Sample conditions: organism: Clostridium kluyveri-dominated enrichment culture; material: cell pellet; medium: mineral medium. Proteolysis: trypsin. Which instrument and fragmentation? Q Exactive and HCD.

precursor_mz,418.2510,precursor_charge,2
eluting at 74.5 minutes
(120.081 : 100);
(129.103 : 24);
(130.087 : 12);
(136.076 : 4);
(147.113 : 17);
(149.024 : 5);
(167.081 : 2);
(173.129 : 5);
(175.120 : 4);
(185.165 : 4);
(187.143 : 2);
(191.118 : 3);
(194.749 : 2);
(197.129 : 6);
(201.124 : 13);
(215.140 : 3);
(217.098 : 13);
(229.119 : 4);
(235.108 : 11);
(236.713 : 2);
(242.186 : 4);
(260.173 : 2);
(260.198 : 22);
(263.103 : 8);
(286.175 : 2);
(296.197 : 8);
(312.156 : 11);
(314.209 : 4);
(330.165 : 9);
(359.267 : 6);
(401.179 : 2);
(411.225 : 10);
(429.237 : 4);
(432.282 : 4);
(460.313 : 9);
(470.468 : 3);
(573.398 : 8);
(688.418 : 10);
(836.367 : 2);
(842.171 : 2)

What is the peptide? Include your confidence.
FDITVLK
ID confidence: 0.99

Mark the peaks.
ion	m/z
immonium F	120.081
y(1)-H2O	129.103
y(1)-NH3	130.087
y(1)	147.113
internal TV-CO	173.129
internal IT-CO	187.143
internal IT-H2O	197.129
internal TV	201.124
internal IT	215.140
internal DI	229.119
a(2)	235.108
y(2)-H2O	242.186
y(2)	260.198
b(2)	263.103
internal ITV-H2O	296.197
internal DIT-H2O	312.156
internal ITV	314.209
internal DIT	330.165
y(3)	359.267
internal DITV	429.237
y(4)	460.313
y(5)	573.398